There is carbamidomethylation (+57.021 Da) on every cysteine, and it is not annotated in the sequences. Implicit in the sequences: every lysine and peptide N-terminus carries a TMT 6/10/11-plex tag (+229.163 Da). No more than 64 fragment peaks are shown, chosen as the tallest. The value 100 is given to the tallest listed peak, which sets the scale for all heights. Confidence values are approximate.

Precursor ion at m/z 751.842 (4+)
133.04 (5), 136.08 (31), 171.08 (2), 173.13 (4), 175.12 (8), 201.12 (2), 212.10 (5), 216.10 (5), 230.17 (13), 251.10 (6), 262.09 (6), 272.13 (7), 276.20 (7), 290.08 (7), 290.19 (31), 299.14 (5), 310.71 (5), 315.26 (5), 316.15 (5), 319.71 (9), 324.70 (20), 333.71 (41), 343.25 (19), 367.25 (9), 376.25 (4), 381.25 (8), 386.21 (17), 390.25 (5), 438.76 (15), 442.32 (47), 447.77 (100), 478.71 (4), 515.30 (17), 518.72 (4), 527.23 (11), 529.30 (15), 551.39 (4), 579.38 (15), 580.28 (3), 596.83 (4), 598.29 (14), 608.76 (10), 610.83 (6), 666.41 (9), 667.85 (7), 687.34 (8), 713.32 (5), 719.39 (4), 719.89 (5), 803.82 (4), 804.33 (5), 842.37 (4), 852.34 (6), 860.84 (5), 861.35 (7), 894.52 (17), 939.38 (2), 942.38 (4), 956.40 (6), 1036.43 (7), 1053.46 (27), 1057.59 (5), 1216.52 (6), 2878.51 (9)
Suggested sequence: IVHSLDYYNTCEYPNEDEM(ox)PNR
Estimated confidence: high, 90%
PTMs: oxidation on M19 | Chemical formula: C126[13C]4H191N32[15N]O45S2 | Intensity explained: 76% | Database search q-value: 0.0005 | Source protein: Serrate RNA effector molecule homolog (SRRT, Q9BXP5) | Taxon: Homo sapiens | Measured neutral mass: 3003.339 Da | Residues the ladder does not order: T10-M19, P20-N21
Explained peaks:
133.04 5 C(cam) immonium
136.08 31 Y immonium
171.08 2 ?
173.13 4 int(SL-CO)
175.12 8 y1
201.12 2 int(SL)
212.10 5 int(PN)
216.10 5 int(NT)
230.17 13 tag ion
251.10 6 ?
262.09 6 int(TC)
272.13 7 y2-NH3
276.20 7 ?
290.08 7 int(CE)
290.19 31 b3++
299.14 5 ?
310.71 5 ?
315.26 5 a1
316.15 5 int(SLD)
319.71 9 ?
324.70 20 b4-H2O++
333.71 41 b4++
343.25 19 b1
367.25 9 ?
376.25 4 ?
381.25 8 b5-H2O++
386.21 17 y3
390.25 5 b5++
438.76 15 b6-H2O++
442.32 47 b2
447.77 100 b6++
478.71 4 ?
515.30 17 ?
518.72 4 ?
527.23 11 ?
529.30 15 b7++
551.39 4 a3
579.38 15 b3
580.28 3 ?
596.83 4 ?
598.29 14 y5-CH4SO
608.76 10 ?
610.83 6 b8++
666.41 9 b4
667.85 7 b9++
687.34 8 ?
713.32 5 y6-CH4SO
719.39 4 ?
719.89 5 ?
803.82 4 ?
804.33 5 ?
842.37 4 y7-CH4SO
852.34 6 ?
860.84 5 ?
861.35 7 ?
894.52 17 b6
939.38 2 ?
942.38 4 ?
956.40 6 y8-CH4SO
1036.43 7 ?
1053.46 27 y9-CH4SO
1057.59 5 b7
1216.52 6 y10-CH4SO
2878.51 9 ?

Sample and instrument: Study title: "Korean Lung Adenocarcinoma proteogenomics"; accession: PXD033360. Organism: Homo sapiens. Proteins were proteolysed with trypsin. MS instrument: Q Exactive | fragmentation: HCD.